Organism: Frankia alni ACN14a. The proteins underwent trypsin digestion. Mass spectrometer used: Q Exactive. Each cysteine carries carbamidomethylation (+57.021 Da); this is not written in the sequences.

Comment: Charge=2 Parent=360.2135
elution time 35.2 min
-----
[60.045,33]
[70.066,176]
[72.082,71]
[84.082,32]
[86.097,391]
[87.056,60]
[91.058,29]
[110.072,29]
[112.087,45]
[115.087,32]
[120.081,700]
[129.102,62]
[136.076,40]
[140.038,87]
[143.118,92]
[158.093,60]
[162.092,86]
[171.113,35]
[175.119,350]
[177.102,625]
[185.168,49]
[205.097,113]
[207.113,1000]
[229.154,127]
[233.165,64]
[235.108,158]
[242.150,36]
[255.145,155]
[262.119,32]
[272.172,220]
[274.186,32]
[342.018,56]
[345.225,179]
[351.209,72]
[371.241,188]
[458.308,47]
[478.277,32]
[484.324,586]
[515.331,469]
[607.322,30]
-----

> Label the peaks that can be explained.
  175.119 y1 +R
  274.186 y2 +V
  345.225 y3 +A
  458.308 y4 +I
  515.331 y5 +G
  205.097 b2 +GF
  262.119 b3 +G
  158.093 y1-NH3
  177.102 a2
  351.209 parent-H2O++
  143.118 GI-CO internal
  171.113 GI internal
  242.150 GIA internal
  72.082 imm. V
  86.097 imm. L/I
  112.087 imm. R-NH3
  120.081 imm. F

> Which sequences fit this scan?
GFGIAVR
Confidence: 99%

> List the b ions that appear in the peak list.
b2 and b3.

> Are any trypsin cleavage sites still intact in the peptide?
Zero.

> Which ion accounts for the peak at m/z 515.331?
The peak at m/z 515.331 is y5: the last 5 residues (GIAVR), charge 1+.

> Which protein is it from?
Tellurium resistance protein terE (FRAAL1745, Q0RPY1), residues 164 to 170.